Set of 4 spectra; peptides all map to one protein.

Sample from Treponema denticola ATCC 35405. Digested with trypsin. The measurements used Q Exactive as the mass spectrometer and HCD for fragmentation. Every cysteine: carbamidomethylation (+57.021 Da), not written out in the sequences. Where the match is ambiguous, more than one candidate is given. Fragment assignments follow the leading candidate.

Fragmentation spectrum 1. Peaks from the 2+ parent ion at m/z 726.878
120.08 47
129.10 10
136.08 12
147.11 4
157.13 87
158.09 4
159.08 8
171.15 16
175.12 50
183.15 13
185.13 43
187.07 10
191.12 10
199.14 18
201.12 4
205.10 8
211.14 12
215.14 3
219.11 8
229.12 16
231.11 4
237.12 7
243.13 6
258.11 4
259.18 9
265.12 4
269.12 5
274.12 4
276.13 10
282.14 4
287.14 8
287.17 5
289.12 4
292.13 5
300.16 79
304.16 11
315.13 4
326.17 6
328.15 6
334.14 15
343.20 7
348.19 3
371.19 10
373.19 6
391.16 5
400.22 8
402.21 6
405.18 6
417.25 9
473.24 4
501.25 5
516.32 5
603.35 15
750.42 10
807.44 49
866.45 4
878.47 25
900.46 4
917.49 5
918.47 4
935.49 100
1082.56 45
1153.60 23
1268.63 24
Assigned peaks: 120.08: imm F; 157.13: a2; 158.09: y1-NH3; 159.08: internal DA-CO; 175.12: y1; 185.13: b2; 187.07: internal DA; 191.12: internal AF-CO; 201.12: internal ID-CO; 205.10: internal FG; 215.14: internal IE-CO; 219.11: internal AF; 229.12: internal ID; 243.13: internal IE; 274.12: internal GFS-H2O; 276.13: internal AFG; 282.14: b3-H2O; 287.14: y2-NH3; 292.13: internal GFS; 300.16: b3; 304.16: y2; 334.14: internal DAF; 343.20: a4; 371.19: b4; 400.22: y3-NH3; 417.25: y3; 516.32: y4; 603.35: y5; 750.42: y6; 807.44: y7; 878.47: y8; 917.49: y9-H2O; 918.47: y9-NH3; 935.49: y9; 1082.56: y10; 1153.60: y11; 1268.63: y12
Likeliest peptide: AIDAFGAGFSVIER, probability 0.99

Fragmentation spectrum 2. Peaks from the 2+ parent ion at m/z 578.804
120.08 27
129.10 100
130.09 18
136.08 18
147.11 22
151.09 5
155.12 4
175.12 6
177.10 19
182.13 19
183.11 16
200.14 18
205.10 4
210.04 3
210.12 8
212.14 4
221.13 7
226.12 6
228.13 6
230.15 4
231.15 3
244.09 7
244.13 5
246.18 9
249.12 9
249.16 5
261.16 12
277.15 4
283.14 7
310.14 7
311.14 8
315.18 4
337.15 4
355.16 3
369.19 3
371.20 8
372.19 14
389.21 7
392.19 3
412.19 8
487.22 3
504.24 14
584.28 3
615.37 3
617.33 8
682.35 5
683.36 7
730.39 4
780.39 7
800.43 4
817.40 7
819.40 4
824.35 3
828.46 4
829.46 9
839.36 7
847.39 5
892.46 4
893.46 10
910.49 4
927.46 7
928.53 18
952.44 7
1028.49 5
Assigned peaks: 120.08: imm F; 129.10: y1-H2O; 130.09: y1-NH3; 136.08: imm Y; 147.11: y1; 212.14: b2-H2O; 230.15: b2; 244.13: y2-NH3; 261.16: y2; 371.20: y3-H2O; 372.19: y3-NH3; 389.21: y3; 412.19: internal TFY; 487.22: y4-NH3; 504.24: y4; 617.33: y5; 780.39: y6; 927.46: y7
Likeliest peptide: KTFYIDQNK, probability 0.99

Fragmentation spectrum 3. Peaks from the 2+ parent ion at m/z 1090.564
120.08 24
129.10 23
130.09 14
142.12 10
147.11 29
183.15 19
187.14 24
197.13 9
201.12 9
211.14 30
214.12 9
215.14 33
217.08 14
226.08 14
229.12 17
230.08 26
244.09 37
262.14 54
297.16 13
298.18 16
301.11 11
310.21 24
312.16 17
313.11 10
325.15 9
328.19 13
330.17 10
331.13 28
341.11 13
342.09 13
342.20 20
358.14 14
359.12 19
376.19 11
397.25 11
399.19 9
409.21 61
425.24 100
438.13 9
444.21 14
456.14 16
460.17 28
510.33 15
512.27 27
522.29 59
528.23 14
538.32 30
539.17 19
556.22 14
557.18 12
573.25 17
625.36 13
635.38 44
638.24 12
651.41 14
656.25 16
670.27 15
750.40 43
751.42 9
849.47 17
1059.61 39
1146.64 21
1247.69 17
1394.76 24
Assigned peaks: 120.08: imm F; 129.10: y1-H2O; 130.09: y1-NH3; 147.11: y1; 183.15: internal PL-CO; 187.14: a2; 197.13: b2-H2O; 201.12: internal DI-CO; 211.14: internal PL; 214.12: internal GGV; 215.14: b2; 217.08: internal TD; 226.08: internal NE-H2O; 229.12: internal DI; 230.08: internal DN; 244.09: internal NE; 262.14: y2; 298.18: internal SPL; 301.11: internal NEG; 310.21: internal PLV; 312.16: b3-H2O; 313.11: internal TDN-H2O; 328.19: internal LVD; 330.17: b3; 331.13: internal TDN; 341.11: internal DNE-H2O; 342.20: internal DIL; 358.14: internal NEGG; 359.12: internal DNE; 376.19: internal LFD; 397.25: internal SPLV; 409.21: y3; 425.24: internal PLVD; 444.21: b4; 460.17: internal TDNE; 522.29: y4; 538.32: internal PLVDI; 573.25: b5; 635.38: y5; 651.41: internal PLVDIL; 670.27: b7-NH3; 750.40: y6; 849.47: y7; 1059.61: y9; 1146.64: y10; 1247.69: y11; 1394.76: y12
Likeliest peptide: ITDNEGGVFTSPLVDILFDK, probability 0.99

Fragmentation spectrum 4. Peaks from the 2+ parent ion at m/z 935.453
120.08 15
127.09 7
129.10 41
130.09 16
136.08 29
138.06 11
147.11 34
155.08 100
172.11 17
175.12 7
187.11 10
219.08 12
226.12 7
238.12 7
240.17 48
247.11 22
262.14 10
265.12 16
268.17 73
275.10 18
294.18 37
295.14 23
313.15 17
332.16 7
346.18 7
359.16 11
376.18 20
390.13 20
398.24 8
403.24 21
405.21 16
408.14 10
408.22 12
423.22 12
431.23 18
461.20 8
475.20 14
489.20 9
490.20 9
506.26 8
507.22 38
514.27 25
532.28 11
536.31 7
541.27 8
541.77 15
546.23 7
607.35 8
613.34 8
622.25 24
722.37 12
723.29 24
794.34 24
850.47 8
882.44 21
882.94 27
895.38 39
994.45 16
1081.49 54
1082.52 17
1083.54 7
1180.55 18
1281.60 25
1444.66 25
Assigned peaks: 129.10: y1-H2O; 130.09: y1-NH3; 136.08: imm Y; 147.11: y1; 226.12: internal APG; 238.12: b3-H2O; 262.14: y2; 268.17: internal PGI; 295.14: b4-H2O; 313.15: b4; 359.16: y3-NH3; 376.18: y3; 408.22: b5-H2O; 431.23: internal PGIY; 490.20: y4-NH3; 507.22: y4; 532.28: internal PGIYT; 622.25: y5; 794.34: y7; 882.94: y17-H2O²⁺; 895.38: y8; 994.45: y9; 1081.49: y10; 1180.55: y11; 1281.60: y12; 1444.66: y13
Likeliest peptide: SAPGIYTVSVTATDMNDK, probability 0.99

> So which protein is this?
BNR domain protein (TDE_2709, Q73J67).